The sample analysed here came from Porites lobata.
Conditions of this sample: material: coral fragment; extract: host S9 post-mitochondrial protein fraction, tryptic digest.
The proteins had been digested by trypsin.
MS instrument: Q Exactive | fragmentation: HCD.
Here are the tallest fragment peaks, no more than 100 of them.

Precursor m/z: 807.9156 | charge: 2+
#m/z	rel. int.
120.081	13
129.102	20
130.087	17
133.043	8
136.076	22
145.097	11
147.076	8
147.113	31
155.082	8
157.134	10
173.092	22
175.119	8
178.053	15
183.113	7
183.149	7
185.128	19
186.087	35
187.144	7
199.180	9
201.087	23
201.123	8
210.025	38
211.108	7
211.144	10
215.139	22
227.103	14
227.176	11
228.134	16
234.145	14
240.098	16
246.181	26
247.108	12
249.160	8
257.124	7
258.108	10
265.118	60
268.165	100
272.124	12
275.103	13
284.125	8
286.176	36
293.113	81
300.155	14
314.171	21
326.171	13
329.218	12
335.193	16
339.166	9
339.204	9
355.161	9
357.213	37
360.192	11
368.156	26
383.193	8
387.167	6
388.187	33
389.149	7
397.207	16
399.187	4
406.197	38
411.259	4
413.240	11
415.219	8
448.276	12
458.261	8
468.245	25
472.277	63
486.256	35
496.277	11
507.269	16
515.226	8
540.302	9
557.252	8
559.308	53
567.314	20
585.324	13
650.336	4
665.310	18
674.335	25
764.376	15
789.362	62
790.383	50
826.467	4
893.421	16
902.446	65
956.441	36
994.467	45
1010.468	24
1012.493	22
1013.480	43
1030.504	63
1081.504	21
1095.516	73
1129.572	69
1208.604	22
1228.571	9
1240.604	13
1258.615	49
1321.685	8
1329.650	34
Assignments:
147.113 → y1
246.181 → y2
472.277 → y4
559.308 → y5
674.335 → y6
789.362 → y7
902.446 → y8
1030.504 → y9
1129.572 → y10
1258.615 → y11
1329.650 → y12
173.092 → b2
286.176 → b3
357.213 → b4
486.256 → b5
585.324 → b6
826.467 → b8
1240.604 → b12
129.102 → y1-H2O
130.087 → y1-NH3
1012.493 → y9-H2O
1013.480 → y9-NH3
155.082 → b2-H2O
268.165 → b3-H2O
339.204 → b4-H2O
468.245 → b5-H2O
567.314 → b6-H2O
145.097 → a2
329.218 → a4
458.261 → a5
157.134 → int. LA-CO
185.128 → int. LA
187.144 → int. TL-CO
201.087 → int. AE
215.139 → int. TL
227.103 → int. PE
228.134 → int. VQ
300.155 → int. AEV
314.171 → int. LAE
326.171 → int. PEV
413.240 → int. LAEV
415.219 → int. TLAE
Likeliest peptide: ATLAEVQIDDSPEVK [firm]
PTMs: none | Calculated mass: 1613.8148 Da | Error: +1.1 ppm | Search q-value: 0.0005 | From protein: Aldehyde dehydrogenase domain-containing protein (PLOB_00021531, A0ABN8NKE3) | Measured neutral mass: 1613.817 Da